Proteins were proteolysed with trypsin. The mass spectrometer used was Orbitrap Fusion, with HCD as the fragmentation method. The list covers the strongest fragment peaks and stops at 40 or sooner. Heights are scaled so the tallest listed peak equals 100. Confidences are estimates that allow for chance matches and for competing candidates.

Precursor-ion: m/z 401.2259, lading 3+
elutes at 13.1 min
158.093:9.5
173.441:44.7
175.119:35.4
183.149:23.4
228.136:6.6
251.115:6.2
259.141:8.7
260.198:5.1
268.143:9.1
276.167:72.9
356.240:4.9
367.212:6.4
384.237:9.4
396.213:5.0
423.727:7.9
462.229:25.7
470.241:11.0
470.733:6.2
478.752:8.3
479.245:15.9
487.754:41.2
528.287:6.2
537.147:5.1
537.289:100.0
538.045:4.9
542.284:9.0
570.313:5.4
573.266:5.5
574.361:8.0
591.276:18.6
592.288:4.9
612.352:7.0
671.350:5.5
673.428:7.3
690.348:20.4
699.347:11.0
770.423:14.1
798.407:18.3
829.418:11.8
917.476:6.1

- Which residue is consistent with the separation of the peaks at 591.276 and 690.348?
  A difference of 99.072 is observed; it matches valine (V), residue mass 99.068.

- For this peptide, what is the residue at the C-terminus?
  R, arginine.

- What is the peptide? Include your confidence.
  KVQRVEGETR
Estimated confidence: 0.99

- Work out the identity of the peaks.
  158.093,y1-NH3
175.119,y1
228.136,int(VQ)
259.141,y2-NH3
276.167,y2
384.237,int(VQR)
423.727,y7 2+
462.229,y4
478.752,y8-H2O 2+
479.245,y8-NH3 2+
487.754,y8 2+
528.287,y9-H2O 2+
537.289,y9 2+
573.266,y5-H2O
591.276,y5
690.348,y6
829.418,y7-NH3

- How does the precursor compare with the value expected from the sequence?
  We calculate m/z 401.2264, so the error is -1.3 ppm.

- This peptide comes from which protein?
  Cell wall binding protein cwp2 (cwp2, Q183M5), residues 521 to 530.

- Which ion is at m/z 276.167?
  What appears at m/z 276.167 is y2, namely the last 2 residues (TR), charge 1+.